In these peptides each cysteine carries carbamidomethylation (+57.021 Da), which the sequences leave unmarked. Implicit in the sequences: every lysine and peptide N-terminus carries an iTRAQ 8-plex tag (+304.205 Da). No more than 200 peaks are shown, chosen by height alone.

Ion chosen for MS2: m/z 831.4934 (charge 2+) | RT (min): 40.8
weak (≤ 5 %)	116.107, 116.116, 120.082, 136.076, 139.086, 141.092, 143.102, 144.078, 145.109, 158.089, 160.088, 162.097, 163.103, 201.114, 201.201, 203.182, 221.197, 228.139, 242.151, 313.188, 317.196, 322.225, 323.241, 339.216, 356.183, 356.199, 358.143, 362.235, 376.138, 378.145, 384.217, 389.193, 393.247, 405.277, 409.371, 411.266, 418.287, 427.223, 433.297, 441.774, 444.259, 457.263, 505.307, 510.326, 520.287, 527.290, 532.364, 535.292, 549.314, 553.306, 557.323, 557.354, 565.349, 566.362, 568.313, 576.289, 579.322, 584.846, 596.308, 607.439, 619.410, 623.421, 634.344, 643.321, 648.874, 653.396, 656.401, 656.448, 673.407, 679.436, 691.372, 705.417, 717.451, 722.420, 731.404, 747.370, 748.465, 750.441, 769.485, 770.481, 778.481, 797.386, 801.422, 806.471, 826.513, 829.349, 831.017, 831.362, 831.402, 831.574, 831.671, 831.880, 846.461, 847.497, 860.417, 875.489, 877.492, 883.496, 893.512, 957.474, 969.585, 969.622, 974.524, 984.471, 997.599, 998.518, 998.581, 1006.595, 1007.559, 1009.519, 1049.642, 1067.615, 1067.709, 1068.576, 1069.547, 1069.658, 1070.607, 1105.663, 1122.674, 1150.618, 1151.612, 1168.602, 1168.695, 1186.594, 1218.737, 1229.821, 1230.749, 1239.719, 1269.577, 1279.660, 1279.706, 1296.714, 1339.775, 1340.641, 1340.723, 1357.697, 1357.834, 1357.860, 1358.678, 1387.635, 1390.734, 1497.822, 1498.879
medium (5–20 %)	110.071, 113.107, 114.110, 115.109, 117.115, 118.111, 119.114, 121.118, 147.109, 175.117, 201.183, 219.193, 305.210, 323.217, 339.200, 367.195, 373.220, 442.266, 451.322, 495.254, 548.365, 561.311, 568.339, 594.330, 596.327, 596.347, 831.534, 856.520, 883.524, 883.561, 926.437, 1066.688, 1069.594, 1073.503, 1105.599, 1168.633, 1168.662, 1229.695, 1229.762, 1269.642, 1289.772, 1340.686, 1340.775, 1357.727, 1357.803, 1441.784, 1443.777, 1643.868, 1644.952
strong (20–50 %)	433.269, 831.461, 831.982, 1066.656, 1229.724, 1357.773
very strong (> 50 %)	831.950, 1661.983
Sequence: QYPISLVLAPTR
Conf.: confident
PTMs: only the fixed ones
Error: -5.8 ppm
Intensity explained: 35%
Bonds covered: 10 of 11
Precursor neutral mass: 1660.972 Da
Peaks accounted for:
mz,ion
113.107,tag reporter
114.110,tag reporter
115.109,tag reporter
116.107,tag reporter
116.116,tag reporter
117.115,tag reporter
118.111,tag reporter
119.114,tag reporter
121.118,tag reporter
136.076,imm(Y)
158.089,y1-17
175.117,y1
305.210,intact tag
356.199,y3-17
373.220,y3
405.277,a1
427.223,y4-17
433.269,b1
444.259,y4
510.326,PISLV internal
568.339,a2
596.327,b2
656.401,y6
769.485,y7
770.481,y7 13C
806.471,b4
856.520,y8
875.489,b5-18
893.512,b5
969.622,y9
1006.595,b6
1049.642,y10-17
1066.656,y10
1105.663,b7
1218.737,b8
1229.724,y11
1289.772,b9
1661.983,prec

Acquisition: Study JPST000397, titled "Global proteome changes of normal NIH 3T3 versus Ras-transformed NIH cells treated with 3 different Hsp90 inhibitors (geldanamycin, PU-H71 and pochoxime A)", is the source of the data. The analysed material came from Mus musculus. An isogenic pair of normal and Ras-transformed NIH-3T3 mouse fibroblasts was used to test how three chemically different Hsp90 inhibitors (geldanamycin, PU-H71, pochoxime A) change the proteome, and whether transformed cells are more sensitive. Cells were treated at IC25 doses or with DMSO for 24 h, and the eight conditions were multiplexed with iTRAQ 8-plex in three biological experiments, each fractionated before LC-MS/MS. Conditions of this sample: material: cultured fibroblast cells; time: 24 h treatment; medium: DMEM with 10% fetal bovine serum; mixed in run: normal NIH-3T3 and Ras-transformed NIH-3T3 cells treated with vehicle (DMSO), geldanamycin, PU-H71 or pochoxime A. Digested with trypsin. Spectrometer: TripleTOF 5600.